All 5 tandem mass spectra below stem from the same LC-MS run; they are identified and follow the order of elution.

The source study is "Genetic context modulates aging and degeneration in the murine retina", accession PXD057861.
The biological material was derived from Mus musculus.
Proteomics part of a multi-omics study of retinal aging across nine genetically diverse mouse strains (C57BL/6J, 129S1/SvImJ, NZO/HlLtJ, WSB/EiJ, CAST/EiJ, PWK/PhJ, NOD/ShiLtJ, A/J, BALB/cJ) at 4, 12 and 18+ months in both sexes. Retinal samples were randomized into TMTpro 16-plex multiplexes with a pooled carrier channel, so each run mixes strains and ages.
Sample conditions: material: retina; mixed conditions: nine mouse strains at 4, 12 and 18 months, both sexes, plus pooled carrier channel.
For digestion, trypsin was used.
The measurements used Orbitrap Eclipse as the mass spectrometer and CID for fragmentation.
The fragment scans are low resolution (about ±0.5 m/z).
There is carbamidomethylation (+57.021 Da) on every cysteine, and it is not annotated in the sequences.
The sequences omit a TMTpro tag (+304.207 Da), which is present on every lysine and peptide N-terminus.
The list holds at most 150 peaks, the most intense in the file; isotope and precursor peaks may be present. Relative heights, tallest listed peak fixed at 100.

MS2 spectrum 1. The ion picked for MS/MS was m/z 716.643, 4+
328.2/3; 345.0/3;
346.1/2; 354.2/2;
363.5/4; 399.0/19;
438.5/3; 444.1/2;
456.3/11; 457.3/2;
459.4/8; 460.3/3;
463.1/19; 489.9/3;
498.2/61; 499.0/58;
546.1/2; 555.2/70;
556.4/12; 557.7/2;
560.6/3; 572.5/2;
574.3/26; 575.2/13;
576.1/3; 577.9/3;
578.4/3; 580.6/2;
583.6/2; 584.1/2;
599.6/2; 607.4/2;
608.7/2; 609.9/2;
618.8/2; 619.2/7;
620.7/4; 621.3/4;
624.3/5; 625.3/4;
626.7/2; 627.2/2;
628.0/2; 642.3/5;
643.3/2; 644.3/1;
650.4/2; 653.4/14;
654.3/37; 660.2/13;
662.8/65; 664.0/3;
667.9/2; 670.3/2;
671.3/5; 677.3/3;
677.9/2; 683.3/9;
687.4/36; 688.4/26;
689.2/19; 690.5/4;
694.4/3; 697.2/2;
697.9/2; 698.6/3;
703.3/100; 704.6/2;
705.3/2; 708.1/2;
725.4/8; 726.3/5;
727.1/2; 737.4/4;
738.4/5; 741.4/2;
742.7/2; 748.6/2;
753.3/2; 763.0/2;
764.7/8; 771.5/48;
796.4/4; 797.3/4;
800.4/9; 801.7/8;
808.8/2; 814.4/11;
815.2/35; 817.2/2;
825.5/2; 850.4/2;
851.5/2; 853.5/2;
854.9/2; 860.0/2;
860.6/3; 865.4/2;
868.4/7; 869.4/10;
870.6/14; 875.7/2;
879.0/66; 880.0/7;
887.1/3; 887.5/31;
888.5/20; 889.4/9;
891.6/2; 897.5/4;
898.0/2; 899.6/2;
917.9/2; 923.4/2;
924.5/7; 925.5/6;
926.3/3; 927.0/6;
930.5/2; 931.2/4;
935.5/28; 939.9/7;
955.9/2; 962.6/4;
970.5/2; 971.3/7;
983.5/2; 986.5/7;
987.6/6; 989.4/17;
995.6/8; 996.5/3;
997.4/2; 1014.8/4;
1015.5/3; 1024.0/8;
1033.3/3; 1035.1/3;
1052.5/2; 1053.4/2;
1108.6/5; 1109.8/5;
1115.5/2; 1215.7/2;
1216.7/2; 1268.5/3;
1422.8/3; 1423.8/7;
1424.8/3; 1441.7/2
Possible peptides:
1. TATFAQALQSVPETQVSILDNGLR - 90%
Calculated monoisotopic mass: 2862.5412 Da
Residues the ladder does not order: T1-T3, S10-V11, P12-E13, T14-Q15, N21-R24
Labelled peaks: 687.4: y_6; 887.5: y_8; 574.3: y_5; 888.5: y_8 iso1; 399.0: b_5++; 463.1: b_6++; 989.4: b_16++; 575.2: y_5 iso1; 814.4: y_15++; 869.4: y_8-H2O or y_16-H2O++; 800.4: y_7; 459.4: y_4; 725.4: b_4; 995.6: b_7; 924.5: b_6; 986.5: y_9; 925.5: b_6 iso1; 1108.6: b_8; 726.3: b_4 iso1; 1109.8: b_8 iso1; 796.4: b_5; 1422.8: b_11; 460.3: y_4 iso1; 578.4: b_3; 996.5: b_7 iso1; 1215.7: y_11; 1216.7: y_11 iso1

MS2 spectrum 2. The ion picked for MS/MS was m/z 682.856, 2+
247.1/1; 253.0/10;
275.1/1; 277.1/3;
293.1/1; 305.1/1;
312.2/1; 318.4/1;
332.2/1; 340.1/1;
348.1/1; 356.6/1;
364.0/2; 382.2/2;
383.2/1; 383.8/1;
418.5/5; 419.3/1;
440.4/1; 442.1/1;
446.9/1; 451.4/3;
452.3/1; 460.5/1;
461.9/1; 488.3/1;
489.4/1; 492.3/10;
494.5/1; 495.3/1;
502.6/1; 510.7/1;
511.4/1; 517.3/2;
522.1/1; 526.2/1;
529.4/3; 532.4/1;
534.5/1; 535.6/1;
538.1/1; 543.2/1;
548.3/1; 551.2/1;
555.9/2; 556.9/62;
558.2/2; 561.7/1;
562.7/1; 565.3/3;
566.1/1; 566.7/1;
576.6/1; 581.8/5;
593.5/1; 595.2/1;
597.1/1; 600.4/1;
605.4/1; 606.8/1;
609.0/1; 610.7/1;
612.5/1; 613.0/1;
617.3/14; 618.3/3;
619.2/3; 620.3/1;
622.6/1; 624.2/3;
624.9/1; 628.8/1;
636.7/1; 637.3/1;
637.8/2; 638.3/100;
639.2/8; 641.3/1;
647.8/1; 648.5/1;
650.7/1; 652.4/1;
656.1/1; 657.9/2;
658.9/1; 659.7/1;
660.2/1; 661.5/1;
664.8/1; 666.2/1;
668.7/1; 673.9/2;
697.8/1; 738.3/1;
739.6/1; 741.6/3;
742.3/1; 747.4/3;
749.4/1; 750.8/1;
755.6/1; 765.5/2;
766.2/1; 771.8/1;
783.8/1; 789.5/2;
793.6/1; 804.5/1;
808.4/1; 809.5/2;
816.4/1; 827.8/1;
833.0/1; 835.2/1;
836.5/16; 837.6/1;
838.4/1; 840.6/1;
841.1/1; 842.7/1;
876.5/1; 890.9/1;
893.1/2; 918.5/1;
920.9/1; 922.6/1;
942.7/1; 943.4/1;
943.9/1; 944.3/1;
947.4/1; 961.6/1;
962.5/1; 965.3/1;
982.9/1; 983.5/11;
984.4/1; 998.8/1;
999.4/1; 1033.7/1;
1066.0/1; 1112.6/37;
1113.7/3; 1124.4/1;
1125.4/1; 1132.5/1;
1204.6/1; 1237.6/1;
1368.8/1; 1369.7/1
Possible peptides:
1. IAEFAFEYA - 99%
Calculated monoisotopic mass: 1363.6985 Da
Residues the ladder does not order: A2-F4, Y8-A9
Labelled peaks: 1112.6: b_7; 836.5: b_5; 983.5: b_6; 253.0: y_2; 418.5: b_1; 1113.7: b_7 iso1; 529.4: y_4; 765.5: b_4; 382.2: y_3; 984.4: b_6 iso1; 837.6: b_5 iso1

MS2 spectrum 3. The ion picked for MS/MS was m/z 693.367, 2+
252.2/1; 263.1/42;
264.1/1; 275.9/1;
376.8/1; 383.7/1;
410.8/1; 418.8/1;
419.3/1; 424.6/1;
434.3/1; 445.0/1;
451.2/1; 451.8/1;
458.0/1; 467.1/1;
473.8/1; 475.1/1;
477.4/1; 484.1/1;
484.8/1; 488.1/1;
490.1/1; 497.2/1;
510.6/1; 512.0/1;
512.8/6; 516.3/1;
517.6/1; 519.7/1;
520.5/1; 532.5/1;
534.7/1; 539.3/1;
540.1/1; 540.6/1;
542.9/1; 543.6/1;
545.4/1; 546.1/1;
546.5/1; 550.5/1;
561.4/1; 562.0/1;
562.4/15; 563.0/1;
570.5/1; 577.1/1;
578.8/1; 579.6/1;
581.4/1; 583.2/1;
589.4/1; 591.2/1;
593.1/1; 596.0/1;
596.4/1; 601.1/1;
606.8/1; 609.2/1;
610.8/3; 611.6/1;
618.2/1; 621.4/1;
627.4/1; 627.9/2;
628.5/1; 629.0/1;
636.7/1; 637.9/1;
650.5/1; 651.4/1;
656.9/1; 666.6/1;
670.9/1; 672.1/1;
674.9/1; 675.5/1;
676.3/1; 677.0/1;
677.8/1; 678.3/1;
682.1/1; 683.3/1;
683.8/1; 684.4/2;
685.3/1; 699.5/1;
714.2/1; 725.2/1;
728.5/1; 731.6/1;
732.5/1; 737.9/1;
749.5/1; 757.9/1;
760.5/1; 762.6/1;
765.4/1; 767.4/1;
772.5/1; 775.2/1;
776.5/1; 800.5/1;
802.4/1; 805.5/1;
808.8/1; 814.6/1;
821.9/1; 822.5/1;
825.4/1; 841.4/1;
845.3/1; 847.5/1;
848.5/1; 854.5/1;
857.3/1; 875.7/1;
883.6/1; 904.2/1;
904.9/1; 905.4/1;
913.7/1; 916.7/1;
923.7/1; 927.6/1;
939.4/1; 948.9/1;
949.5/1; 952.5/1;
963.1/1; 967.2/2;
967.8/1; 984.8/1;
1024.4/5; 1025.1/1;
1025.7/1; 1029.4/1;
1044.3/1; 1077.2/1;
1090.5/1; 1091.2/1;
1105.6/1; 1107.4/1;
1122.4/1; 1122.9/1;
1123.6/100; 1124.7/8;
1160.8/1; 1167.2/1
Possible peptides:
1. EFADSLGVPF - 85%
2. something else - 15%
Calculated monoisotopic mass: 1384.7199 Da
Residues the ladder does not order: E1-G7, P9-F10
Labelled peaks: 1123.6: b_8; 263.1: y_2; 562.4: b_8++; 1124.7: b_8 iso1; 1024.4: b_7

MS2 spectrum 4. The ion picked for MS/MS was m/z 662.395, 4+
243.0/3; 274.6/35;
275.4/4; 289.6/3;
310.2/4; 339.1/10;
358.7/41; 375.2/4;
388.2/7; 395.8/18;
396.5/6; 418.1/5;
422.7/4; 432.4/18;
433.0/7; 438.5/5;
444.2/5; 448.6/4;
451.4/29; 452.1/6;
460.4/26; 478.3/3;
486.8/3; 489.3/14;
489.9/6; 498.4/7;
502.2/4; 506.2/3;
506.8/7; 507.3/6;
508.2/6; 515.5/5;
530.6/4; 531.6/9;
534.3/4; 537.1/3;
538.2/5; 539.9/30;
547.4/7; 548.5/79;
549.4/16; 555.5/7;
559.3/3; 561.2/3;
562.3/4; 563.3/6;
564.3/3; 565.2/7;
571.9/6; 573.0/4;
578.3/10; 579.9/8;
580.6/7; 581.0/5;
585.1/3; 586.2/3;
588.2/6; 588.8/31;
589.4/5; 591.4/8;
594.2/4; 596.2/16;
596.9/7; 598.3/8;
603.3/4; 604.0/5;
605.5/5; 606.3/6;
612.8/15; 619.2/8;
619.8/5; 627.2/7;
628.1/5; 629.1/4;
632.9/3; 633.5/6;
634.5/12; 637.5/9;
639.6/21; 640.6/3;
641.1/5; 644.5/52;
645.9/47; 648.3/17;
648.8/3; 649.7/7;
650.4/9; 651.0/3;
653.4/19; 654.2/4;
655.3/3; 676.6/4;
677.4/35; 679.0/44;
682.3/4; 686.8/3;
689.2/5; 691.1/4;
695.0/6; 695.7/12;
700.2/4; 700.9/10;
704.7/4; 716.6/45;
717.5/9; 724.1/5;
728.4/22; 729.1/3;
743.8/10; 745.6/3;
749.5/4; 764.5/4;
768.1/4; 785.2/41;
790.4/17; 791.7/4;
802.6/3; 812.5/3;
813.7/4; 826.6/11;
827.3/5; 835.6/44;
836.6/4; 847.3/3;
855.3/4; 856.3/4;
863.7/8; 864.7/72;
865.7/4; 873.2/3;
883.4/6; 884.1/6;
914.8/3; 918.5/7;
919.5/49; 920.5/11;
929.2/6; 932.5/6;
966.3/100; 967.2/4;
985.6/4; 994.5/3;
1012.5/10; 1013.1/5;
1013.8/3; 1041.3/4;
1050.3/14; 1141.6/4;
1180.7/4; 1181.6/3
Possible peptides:
1. AMAVLEPLQVVITNFPAPK - 99%
Calculated monoisotopic mass: 2645.5476 Da
Residues the ladder does not order: A1-M2, P7-Q9
Labelled peaks: 966.3: b_15++; 548.5: y_2; 864.7: y_13++; 919.5: b_6; 645.9: y_9++; 716.6: y_4; 679.0: b_10++; 835.6: b_13++; 785.2: b_12++; 358.7: y_4++; 274.6: y_2++; 677.4: b_4; 539.9: y_7++; 451.4: y_1; 728.4: b_11++; 432.4: y_5++; 790.4: b_5; 549.4: y_2 iso1; 489.3: b_2-H2O or y_6++; 1050.3: b_17++; 695.7: y_10++; 826.6: b_13-H2O++; 920.5: b_6 iso1; 578.3: b_3; 717.5: y_4 iso1; 619.2: y_3; 507.3: b_2

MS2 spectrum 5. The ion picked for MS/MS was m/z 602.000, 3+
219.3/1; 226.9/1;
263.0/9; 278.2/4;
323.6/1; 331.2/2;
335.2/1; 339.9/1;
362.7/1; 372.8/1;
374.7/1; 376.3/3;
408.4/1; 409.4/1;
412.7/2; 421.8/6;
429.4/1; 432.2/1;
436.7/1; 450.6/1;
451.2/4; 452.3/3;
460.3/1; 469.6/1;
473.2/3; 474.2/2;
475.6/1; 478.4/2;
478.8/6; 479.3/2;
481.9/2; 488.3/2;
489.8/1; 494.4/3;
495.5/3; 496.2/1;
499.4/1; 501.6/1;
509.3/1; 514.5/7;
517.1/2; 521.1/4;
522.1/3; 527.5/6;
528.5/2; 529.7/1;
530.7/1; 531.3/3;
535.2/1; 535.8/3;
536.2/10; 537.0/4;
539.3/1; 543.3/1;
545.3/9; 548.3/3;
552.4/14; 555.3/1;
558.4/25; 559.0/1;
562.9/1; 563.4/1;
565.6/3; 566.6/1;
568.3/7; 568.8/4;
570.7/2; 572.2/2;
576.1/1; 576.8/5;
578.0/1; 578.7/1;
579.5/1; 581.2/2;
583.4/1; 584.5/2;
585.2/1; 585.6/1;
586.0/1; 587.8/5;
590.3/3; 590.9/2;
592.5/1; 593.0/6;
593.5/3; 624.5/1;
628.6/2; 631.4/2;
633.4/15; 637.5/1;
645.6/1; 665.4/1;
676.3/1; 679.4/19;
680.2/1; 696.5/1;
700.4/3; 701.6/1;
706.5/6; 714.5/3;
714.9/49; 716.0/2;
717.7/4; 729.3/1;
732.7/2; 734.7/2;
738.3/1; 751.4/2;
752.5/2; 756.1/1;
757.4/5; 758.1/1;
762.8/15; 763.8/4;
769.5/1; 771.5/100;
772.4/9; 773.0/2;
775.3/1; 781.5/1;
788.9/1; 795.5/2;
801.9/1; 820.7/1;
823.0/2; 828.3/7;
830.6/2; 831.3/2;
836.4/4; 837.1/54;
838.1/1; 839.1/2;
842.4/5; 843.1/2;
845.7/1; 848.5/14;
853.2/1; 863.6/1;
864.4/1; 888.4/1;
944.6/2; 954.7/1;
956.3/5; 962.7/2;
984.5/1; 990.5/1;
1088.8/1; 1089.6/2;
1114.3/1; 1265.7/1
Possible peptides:
1. SSSIYNPVIYIML - 90%
Calculated monoisotopic mass: 1802.9813 Da
Residues the ladder does not order: S1-I4, P7-V8
Labelled peaks: 771.5: b_11++; 837.1: b_12++; 714.9: b_10++; 679.4: b_4; 762.8: b_11-H2O++ or b_11-NH3++; 633.4: b_9++; 848.5: y_7; 263.0: y_2; 478.8: b_6++; 576.8: b_8++; 956.3: b_6; 842.4: b_5; 451.2: a_2; 548.3: b_3-H2O; 680.2: b_4 iso1